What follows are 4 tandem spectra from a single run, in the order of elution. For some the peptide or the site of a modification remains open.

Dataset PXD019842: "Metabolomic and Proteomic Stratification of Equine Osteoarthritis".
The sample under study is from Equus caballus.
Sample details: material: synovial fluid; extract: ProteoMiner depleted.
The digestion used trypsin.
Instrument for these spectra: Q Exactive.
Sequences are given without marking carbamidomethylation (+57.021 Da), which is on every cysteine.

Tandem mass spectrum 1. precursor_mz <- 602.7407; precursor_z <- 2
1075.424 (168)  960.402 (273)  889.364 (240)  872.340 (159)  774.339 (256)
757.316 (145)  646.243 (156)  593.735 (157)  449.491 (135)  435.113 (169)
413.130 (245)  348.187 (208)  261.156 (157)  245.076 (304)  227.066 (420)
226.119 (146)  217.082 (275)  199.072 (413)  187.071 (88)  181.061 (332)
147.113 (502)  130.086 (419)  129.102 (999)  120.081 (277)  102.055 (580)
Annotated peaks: 102.055 = a(1), 120.081 = immonium F, 129.102 = y(1)-H2O, 130.086 = y(1)-NH3, 147.113 = y(1), 187.071 = int DA, 217.082 = a(2), 227.066 = b(2)-H2O, 245.076 = b(2), 261.156 = y(2), 348.187 = y(3), 413.130 = b(4)-H2O, 593.735 = prec-H2O^2, 757.316 = y(6)-NH3, 774.339 = y(6), 872.340 = y(7)-NH3, 889.364 = y(7), 960.402 = y(8), 1075.424 = y(9)
Peptide: EDADFQESNK plus a sodium ion in place of a proton (+21.982 Da), site not determined (prob. 0.90)
From protein: Ceruloplasmin (CP, F6PQ46); Protein positions: 609-618; Species: Equus caballus; Measured neutral mass: 1203.467 Da

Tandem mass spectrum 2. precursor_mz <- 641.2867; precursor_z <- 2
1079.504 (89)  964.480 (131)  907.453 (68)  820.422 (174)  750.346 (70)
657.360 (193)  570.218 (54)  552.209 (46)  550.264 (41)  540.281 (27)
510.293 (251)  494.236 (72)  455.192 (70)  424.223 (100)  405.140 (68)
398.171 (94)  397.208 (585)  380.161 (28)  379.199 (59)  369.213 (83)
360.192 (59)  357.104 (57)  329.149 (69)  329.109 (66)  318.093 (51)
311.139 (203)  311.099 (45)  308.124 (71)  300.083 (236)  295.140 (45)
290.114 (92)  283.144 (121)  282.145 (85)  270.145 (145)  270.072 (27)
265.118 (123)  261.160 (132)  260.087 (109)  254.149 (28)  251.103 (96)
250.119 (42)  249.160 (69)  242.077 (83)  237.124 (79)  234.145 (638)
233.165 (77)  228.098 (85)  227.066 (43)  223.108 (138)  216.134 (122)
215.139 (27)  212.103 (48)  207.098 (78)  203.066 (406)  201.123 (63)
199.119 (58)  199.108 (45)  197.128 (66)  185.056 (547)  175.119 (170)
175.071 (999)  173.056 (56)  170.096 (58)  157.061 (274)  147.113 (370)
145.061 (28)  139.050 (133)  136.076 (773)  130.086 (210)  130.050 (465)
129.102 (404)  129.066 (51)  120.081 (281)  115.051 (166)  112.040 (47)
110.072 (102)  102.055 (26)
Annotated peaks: 120.081 = immonium F, 129.102 = y(1)-H2O, 130.086 = y(1)-NH3, 136.076 = immonium Y, 145.061 = int GS, 147.113 = y(1), 173.056 = int DG, 175.071 = a(2), 185.056 = b(2)-H2O, 203.066 = b(2), 216.134 = y(2)-H2O, 223.108 = int SY-CO, 233.165 = int FL-CO, 234.145 = y(2), 242.077 = int SDG-H2O, 251.103 = int SY, 260.087 = int SDG, 261.160 = int FL, 283.144 = int YF-CO, 290.114 = int GSY-H2O, 300.083 = b(3)-H2O, 308.124 = int GSY, 311.139 = int YF, 318.093 = b(3), 357.104 = b(4)-H2O, 379.199 = y(3)-H2O, 380.161 = int SYF-H2O, 397.208 = y(3), 398.171 = int SYF, 424.223 = int YFL, 455.192 = int GSYF, 510.293 = y(4), 657.360 = y(5), 820.422 = y(6), 907.453 = y(7), 964.480 = y(8), 1079.504 = y(9)
Peptide: DSDGSYFLYSK (prob. 0.95)
Modifications: none; Theoretical neutral mass: 1280.5561 Da; Measured neutral mass: 1280.559 Da

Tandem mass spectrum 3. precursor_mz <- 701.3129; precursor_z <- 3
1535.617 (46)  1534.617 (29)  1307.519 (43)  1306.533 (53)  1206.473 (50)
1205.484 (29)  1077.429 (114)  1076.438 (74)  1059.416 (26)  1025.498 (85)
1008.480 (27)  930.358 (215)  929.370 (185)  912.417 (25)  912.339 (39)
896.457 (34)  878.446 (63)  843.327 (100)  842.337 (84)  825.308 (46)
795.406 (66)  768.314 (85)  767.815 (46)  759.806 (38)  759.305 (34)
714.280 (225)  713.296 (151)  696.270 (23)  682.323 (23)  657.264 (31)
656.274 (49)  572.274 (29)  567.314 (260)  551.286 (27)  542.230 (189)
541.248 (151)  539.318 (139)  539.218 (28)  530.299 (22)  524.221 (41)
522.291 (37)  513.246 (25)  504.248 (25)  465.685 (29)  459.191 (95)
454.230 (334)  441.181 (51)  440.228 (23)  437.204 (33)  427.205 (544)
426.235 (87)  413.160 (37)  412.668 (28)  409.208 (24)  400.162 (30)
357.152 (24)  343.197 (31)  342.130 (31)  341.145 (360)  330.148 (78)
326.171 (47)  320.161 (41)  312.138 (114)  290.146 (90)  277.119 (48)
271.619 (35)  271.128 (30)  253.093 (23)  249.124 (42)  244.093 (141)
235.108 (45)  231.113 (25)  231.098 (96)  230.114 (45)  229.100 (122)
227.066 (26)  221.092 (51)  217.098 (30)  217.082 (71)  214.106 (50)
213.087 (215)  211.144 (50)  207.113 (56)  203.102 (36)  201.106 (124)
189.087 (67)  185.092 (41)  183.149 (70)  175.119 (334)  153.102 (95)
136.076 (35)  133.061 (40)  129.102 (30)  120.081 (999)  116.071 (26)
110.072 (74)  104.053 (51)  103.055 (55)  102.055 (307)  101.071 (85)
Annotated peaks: 101.071 = immonium Q, 102.055 = immonium E, 104.053 = immonium M, 110.072 = immonium H, 120.081 = immonium F, 175.119 = y(1), 183.149 = a(2), 185.092 = int PD-CO, 189.087 = int SE-CO, 201.106 = int PM-CO, 203.102 = int TE-CO, 207.113 = int FS-CO, 211.144 = b(2), 213.087 = int PD, 214.106 = y(3)^2, 217.082 = int SE, 217.098 = int FS-H2O, 229.100 = int PM, 231.098 = int TE, 235.108 = int FS, 244.093 = int DQ, 249.124 = int EF-CO, 253.093 = int N(+0.98)H, 271.619 = y(4)^2, 277.119 = int EF, 290.146 = y(2), 312.138 = int PMT-H2O, 326.171 = b(3), 330.148 = int PMT, 341.145 = int PDQ, 413.160 = y(7)-H2O^2, 426.235 = a(4), 427.205 = y(3), 437.204 = b(4)-NH3, 454.230 = b(4), 459.191 = int PMTE, 465.685 = y(8)^2, 524.221 = y(4)-H2O, 539.218 = y(9)^2, 539.318 = a(5), 542.230 = y(4), 551.286 = int PDQLP, 567.314 = b(5), 657.264 = y(5), 682.323 = int PDQLPM, 696.270 = y(6)-H2O, 714.280 = y(6), 759.305 = y(13)-H2O^2, 759.806 = y(13)-H2O^2 13C, 768.314 = y(13)^2, 795.406 = b(7), 825.308 = y(7)-H2O, 843.327 = y(7), 878.446 = b(8)-H2O, 896.457 = b(8), 912.339 = y(8)-H2O, 930.358 = y(8), 1008.480 = b(9)-NH3, 1025.498 = b(9), 1059.416 = y(9)-H2O, 1077.429 = y(9), 1206.473 = y(10), 1307.519 = y(11), 1535.617 = y(13)
Peptide: LPDQLPMTEFSEGDN(+0.98)HDR (prob. 0.40); LPDQLPMTEFSEGDNHDR selected as M+1 (prob. 0.20)
Measured neutral mass: 2100.917 Da

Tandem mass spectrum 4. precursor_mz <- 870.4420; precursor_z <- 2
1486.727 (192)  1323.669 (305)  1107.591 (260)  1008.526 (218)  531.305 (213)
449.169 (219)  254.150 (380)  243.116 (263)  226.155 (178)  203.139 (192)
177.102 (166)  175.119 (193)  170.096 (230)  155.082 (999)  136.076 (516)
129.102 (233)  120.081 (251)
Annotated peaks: 136.076 = immonium Y, 155.082 = b(2), 175.119 = y(1), 226.155 = a(3), 254.150 = b(3), 531.305 = y(4), 1008.526 = y(8), 1107.591 = y(9), 1323.669 = y(11), 1486.727 = y(12)
Peptide: PGVYTDVSNYLGWIR (prob. 0.99)
Modifications: none; Theoretical neutral mass: 1738.8679 Da; From protein: Coagulation factor XII (F12, F7DGR1); Protein positions: 596-610; Species: Equus caballus; Measured neutral mass: 1738.869 Da